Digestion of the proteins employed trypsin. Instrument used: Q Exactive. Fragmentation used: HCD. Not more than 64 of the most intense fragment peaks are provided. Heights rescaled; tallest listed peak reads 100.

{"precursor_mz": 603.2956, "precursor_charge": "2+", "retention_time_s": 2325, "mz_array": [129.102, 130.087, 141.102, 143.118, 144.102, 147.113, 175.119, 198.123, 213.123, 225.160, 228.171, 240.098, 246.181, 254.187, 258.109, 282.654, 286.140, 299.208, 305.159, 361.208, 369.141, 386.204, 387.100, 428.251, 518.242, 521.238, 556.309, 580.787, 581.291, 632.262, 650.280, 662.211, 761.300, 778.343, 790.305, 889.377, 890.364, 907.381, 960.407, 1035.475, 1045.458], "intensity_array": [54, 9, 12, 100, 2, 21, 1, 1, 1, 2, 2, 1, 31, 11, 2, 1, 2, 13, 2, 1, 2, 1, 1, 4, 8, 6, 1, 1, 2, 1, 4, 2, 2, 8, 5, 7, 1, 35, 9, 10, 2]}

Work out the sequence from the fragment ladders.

Since the precursor at m/z 603.2956 has charge 2+, its neutral mass is 1204.577 Da.

The y series is read from the C-terminus and starts from water plus a proton (19.018):
y1 147.113: +128.095 = K
y2 246.181: +99.068 = V
y3 361.208: +115.027 = D
y4 521.238: +160.030 = C(+57.02)
y5 650.280: +129.042 = E
y6 778.343: +128.063 = Q
y7 907.381: +129.038 = E
y8 1035.475: +128.094 = K
Mass difference, last y ion to MH+: 170.11 = L/I with the terminal +57.02

b series, read from the N-terminus, starting from a proton (1.007):
b(n) 299.208: +298.201 = a gap that this step does not resolve
b(n) 428.251: +129.043 = E
b(n) 556.309: +128.058 = Q
b(n) 960.407: +404.098 = a gap that this step does not resolve
The gap from the last b ion to the whole peptide (MH+, less water) is 227.17, which corresponds to tentatively K + V, order unknown

Spectrum assigned to [Carbamidomethyl]-LKEQEC[Carbamidomethyl]DVK (calc. 1204.576 Da). Telling L from I takes more than these masses.

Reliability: good, 85%
Marked peaks: a(1) at 143.118, y(1)-H2O at 129.102, y(7) at 907.381, y(2) at 246.181, y(1) at 147.113, b(2) at 299.208, y(8) at 1035.475, b(7) at 960.407, y(1)-NH3 at 130.087, y(8)++ at 518.242, y(6) at 778.343, y(7)-H2O at 889.377, y(4) at 521.238, b(3) at 428.251, y(5) at 650.280, y(2)-H2O at 228.171, EQ internal at 258.109, EQ-H2O internal at 240.098, y(7)-NH3 at 890.364, y(3) at 361.208, KEQ internal at 386.204, b(4) at 556.309